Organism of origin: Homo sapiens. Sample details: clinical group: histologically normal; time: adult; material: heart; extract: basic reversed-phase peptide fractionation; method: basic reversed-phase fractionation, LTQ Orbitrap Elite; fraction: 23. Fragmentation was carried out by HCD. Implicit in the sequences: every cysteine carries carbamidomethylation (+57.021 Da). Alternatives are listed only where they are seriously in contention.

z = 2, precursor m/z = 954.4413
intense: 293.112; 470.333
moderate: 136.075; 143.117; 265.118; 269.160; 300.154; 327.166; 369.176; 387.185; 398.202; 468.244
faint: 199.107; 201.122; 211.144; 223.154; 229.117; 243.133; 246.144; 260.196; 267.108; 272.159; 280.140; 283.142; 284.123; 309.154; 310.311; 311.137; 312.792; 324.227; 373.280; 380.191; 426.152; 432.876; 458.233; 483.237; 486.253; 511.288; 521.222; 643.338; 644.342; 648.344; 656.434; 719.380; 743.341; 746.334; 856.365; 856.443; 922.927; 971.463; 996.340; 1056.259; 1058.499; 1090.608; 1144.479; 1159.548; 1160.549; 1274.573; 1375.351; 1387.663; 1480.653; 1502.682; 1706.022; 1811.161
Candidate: YEIDLDTSDHAHLEHI (confidence 0.99)
Theoretical neutral mass: 1906.8697 Da
Error: -0.9 ppm
Bond coverage: 13 of 15
From protein: ATP-dependent 6-phosphofructokinase, muscle type (PFKM, P08237)
Stretches of unproven order: Y1-E2, H15-I16
Marked peaks:
136.075 Y immonium
265.118 a2
269.160 y2
293.112 b2
380.191 y3-H2O
398.202 y3
511.288 y4
521.222 b4
648.344 y5
719.380 y6
856.443 y7
971.463 y8
1058.499 y9
1159.548 y10
1160.549 y10 isotope
1274.573 y11
1387.663 y12
1502.682 y13